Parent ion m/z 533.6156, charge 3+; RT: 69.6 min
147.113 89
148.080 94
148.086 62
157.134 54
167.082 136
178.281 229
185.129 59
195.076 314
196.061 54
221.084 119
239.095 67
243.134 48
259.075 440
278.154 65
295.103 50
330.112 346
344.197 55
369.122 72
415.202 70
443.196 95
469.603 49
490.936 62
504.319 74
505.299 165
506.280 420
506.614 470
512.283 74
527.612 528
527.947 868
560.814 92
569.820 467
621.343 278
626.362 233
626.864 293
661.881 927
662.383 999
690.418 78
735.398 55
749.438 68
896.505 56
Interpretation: EM[Oxidation]ALELFKPFVMK
Certainty: 0.99
Mods: oxidation on M2
Intensity explained: 77%
Bond coverage: 10 of 12
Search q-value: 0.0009
Protein match: DNA-directed RNA polymerase subunit beta' (rpoC, P37871)
Protein positions: 360-372
Taxon: Bacillus subtilis
Neutral mass: 1597.825 Da
Residues whose order the peaks leave open: P9-V11
Fragment annotation: 147.11 (y(1)), 278.15 (y(2)), 621.34 (y(5)), 749.44 (y(6)), 896.51 (y(7)), 505.30 (y(8)(2+)), 569.82 (y(9)(2+)), 626.36 (y(10)(2+)), 661.88 (y(11)(2+)), 735.40 (y(12)(2+)), 506.28 (y(4)-H2O), 560.81 (y(9)-H2O(2+)), 259.08 (b(2)-H2O), 330.11 (b(3)-H2O), 443.20 (b(4)-H2O), 512.28 (prec-CH4SO(3+)), 527.61 (prec-H2O(3+)), 157.13 (internal AL-CO), 185.13 (internal AL), 243.13 (internal LE), 344.20 (internal PFV), 527.95 (prec-H2O(3+)+i), 626.86 (y(10)(2+)+i), 662.38 (y(11)(2+)+i)

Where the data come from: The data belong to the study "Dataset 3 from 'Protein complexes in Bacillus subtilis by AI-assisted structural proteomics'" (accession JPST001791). The sample material stems from Bacillus subtilis subsp. subtilis str. 168. The sample: strain: 168; material: cells, soluble proteome; treatment: in-cell crosslinking with DSSO; extract: crosslinked peptides enriched by cation exchange and size exclusion chromatography. Digested with trypsin. Run on Orbitrap Fusion Lumos.